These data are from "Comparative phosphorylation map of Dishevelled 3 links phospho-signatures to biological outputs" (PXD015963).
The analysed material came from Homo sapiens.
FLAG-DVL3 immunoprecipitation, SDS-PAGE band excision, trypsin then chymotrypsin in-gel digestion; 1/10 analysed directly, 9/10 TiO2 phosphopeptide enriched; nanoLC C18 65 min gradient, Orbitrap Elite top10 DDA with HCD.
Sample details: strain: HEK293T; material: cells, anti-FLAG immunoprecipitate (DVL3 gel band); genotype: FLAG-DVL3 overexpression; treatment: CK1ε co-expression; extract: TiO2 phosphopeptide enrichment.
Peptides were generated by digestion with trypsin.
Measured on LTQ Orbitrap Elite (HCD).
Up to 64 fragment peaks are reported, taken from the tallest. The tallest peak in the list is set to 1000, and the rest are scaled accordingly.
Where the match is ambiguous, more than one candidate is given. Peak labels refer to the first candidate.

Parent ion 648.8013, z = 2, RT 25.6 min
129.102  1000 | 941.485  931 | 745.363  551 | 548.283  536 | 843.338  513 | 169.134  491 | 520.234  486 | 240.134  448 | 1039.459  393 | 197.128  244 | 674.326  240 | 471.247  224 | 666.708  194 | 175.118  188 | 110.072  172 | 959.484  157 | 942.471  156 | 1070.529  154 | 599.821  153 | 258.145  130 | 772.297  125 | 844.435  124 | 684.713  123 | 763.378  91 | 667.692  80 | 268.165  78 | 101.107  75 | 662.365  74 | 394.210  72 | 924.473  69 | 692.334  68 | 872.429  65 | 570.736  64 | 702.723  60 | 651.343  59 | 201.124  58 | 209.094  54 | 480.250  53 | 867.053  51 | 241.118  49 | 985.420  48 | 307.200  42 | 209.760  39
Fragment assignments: 175.118 (y1), 548.283 (y4), 772.297 (y6), 843.338 (y7), 1039.459 (y9), 520.234 (y9++), 258.145 (b2), 674.326 (y6-H3PO4), 745.363 (y7-H3PO4), 844.435 (y8-H3PO4), 941.485 (y9-H3PO4), 471.247 (y9-H3PO4++), 1070.529 (y10-H3PO4), 240.134 (b2-H2O), 241.118 (b2-NH3), 651.343 (b7-H3PO4), 101.107 (a1), 599.821 (precursor-H3PO4++), 169.134 (int. PV-CO), 197.128 (int. PV), 268.165 (int. PVA)
Candidate: KEPVAGS(+79.97)PFER
Confidence: secure, 99%
Chemical formula: C54H86N15O20P
Precursor error: -2.4 ppm
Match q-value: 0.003
Protein: Hypermethylated in cancer 2 protein (HIC2, Q96JB3)
Location: 342-352
Species: Homo sapiens
Neutral mass: 1295.588 Da